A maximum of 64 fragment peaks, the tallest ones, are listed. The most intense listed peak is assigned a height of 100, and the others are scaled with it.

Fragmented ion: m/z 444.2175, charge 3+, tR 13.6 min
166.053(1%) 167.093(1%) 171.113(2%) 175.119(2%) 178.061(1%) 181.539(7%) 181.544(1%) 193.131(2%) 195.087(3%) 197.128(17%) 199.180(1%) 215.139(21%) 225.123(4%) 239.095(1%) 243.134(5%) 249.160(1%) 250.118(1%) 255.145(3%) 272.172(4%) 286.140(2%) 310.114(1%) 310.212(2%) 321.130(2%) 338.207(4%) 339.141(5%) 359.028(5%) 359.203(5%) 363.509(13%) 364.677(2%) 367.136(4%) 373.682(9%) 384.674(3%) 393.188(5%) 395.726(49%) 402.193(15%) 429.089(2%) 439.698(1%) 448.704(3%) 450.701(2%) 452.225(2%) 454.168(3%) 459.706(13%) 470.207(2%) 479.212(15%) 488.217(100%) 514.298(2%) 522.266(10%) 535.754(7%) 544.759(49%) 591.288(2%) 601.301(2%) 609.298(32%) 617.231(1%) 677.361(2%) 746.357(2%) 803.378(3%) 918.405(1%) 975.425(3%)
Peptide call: ELLGDGHSYSPR, 0.99
Modified residues: none; Elemental formula: C57H87N17O20; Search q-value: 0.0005; From protein: Proteasome subunit beta type-4 (PSMB4, P28070); Position in protein: 120-131; Specificity: one end was not made by the enzyme
Annotation: 167.09 (int GH-CO); 171.11 (int LG); 175.12 (y1+); 195.09 (int GH); 215.14 (a2+); 225.12 (b2-H2O+); 243.13 (b2+); 255.15 (y2-NH3+); 272.17 (y2+); 286.14 (int LGD); 310.11 (int DGH); 338.21 (b3-H2O+); 359.20 (y3+); 363.51 (y10+++); 364.68 (y6-H2O++); 367.14 (int GDGH); 373.68 (y6++); 393.19 (y7-H2O++); 402.19 (y7++); 450.70 (y8-H2O++); 459.71 (y8++); 479.21 (y9-H2O++); 488.22 (y9++); 522.27 (y4+); 535.75 (y10-H2O++); 544.76 (y10++); 591.29 (y5-H2O+); 601.30 (y11++); 609.30 (y5+); 746.36 (y6+); 803.38 (y7+); 918.41 (y8+); 975.43 (y9+)

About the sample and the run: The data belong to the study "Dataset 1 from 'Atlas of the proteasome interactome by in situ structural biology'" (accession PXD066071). Sampled organism(s): Homo sapiens. Sample conditions: treatment: in situ SDA crosslinking with UV; fraction: SEC fraction 6. Peptides were generated by digestion with trypsin. Tandem mass spectra were obtained on Orbitrap Eclipse.